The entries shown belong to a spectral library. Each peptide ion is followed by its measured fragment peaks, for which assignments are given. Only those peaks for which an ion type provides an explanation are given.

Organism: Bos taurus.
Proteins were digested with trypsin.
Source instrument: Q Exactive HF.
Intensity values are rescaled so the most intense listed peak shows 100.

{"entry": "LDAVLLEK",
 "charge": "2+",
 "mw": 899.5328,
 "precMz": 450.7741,
 "productMz": [72.081,84.045,84.081,86.097,102.055,129.102,130.086,147.112,171.112,201.123,213.159,229.117,258.143,276.155,300.158,389.239,502.320,672.425,787.448],
 "rel_int": [25,4,11,100,6,13,8,10,4,15,4,14,4,4,4,5,7,9,8],
 "annotation": ["immonium V","immonium E-H2O","immonium K-NH3","immonium L/I","immonium E","y(1)-H2O","y(1)-NH3","y(1)","int AV","a(2)","int VL","b(2)","y(2)-H2O","y(2)","b(3)","y(3)","y(4)","y(6)","y(7)"]}
Conf.: 0.99